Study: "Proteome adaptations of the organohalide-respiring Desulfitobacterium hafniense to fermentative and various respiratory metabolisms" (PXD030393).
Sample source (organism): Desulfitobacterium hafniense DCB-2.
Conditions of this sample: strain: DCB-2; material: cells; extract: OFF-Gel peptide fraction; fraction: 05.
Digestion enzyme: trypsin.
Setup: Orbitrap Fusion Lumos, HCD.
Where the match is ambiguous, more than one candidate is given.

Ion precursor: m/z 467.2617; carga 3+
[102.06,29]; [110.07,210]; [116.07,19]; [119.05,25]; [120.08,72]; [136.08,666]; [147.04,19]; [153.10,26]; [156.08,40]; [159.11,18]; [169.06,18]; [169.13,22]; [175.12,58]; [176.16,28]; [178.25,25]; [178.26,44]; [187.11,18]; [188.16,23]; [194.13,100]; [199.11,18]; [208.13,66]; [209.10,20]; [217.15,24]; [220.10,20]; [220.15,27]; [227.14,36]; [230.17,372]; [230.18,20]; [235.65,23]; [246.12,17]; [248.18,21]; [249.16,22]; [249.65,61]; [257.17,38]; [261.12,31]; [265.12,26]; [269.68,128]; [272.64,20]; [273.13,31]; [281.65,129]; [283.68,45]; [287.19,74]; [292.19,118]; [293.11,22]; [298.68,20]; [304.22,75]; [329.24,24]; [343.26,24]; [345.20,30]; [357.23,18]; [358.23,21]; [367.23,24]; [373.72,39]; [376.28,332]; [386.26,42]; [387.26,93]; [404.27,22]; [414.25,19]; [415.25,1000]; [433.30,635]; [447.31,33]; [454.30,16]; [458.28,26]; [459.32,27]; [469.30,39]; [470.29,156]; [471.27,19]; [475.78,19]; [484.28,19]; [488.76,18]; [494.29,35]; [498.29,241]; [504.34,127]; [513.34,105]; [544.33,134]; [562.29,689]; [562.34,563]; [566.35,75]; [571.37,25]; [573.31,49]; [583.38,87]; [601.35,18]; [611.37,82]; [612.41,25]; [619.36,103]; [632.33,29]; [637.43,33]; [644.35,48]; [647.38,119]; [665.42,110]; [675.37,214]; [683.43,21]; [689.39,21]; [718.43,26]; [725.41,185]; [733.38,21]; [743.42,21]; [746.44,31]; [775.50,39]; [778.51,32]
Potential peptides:
1) [TMT6plex]-GQM[Oxidation]LYEGK[TMT6plex] | 99%
Modifications: a TMT 6/10/11-plex tag on the N-terminus, oxidation on M3 and a TMT 6/10/11-plex tag on K8 | Elemental formula: C56[13C]8H104N12[15N]2O18S | Calculated mass: 1398.7583 Da | Precursor mass error: +3.6 ppm | Backbone bonds with an ion: 7 of 7 | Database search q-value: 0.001 | Source protein: Phosphoribosylaminoimidazole-succinocarboxamide synthase (purC, B8FP01) | Order taken from the database: none
Peak identities: 102.06 imm. E, 136.08 imm. Y, 217.15 y2(2+), 230.17 whole tag, 265.12 YE-CO internal, 287.19 b1, 293.11 YE internal, 376.28 y1, 387.26 a2, 415.25 b2, 433.30 y2, 498.29 b3-CH4SO, 544.33 y3-H2O, 562.29 b3, 562.34 y3, 611.37 b4-CH4SO, 647.38 a4, 675.37 b4, 725.41 y4